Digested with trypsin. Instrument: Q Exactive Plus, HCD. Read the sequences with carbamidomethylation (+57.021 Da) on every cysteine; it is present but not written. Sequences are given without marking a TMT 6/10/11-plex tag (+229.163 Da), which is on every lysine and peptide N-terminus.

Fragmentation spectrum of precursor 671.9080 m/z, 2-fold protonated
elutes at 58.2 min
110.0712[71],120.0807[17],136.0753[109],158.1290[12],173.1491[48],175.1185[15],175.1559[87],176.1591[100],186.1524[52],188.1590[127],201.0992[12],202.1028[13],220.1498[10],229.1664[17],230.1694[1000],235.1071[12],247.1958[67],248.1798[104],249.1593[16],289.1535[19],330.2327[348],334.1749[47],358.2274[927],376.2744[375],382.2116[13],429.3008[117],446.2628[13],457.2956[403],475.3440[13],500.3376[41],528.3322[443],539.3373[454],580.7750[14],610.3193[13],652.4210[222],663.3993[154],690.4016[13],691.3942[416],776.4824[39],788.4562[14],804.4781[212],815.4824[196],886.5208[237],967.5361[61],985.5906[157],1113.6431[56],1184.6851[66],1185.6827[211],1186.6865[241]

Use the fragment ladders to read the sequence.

Precursor at m/z 671.9080 and 2+, hence neutral mass 1341.801 Da.

y fragments, read from the C-terminus, starting with one water and one proton (19.018):
y1 376.2744: +357.2566 = K(+229.16)
y2 539.3373: +163.0629 = Y
y3 652.4210: +113.0837 = L/I
y4 815.4824: +163.0614 = Y
y5 886.5208: +71.0384 = A
y6 985.5906: +99.0698 = V
Between the last y ion and the whole peptide (MH+): 357.22 = Q with the terminal +229.16

Starting from a proton (1.007), the b series reads from the N-terminus:
b1 358.2274: +357.2201 = Q with the terminal +229.16
b2 457.2956: +99.0682 = V
b3 528.3322: +71.0366 = A
b4 691.3942: +163.0620 = Y
b5 804.4781: +113.0839 = L/I
b6 967.5361: +163.0580 = Y
Whole peptide (MH+, less water) minus the last b ion: 357.26 = K(+229.16)

The peptide in the match is QVAYIYK, at 1341.806 Da by calculation. Caveat: nothing in these steps tells L from I.

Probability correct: 0.99
Peaks accounted for:
  376.2744 y(1)
  539.3373 y(2)
  652.4210 y(3)
  815.4824 y(4)
  886.5208 y(5)
  985.5906 y(6)
  358.2274 b(1)
  457.2956 b(2)
  528.3322 b(3)
  691.3942 b(4)
  804.4781 b(5)
  967.5361 b(6)
  330.2327 a(1)
  429.3008 a(2)
  500.3376 a(3)
  776.4824 a(5)
  663.3993 precursor-NH3++
  235.1071 AY internal
  334.1749 VAY internal
  136.0753 Y immonium
  230.1694 tag ion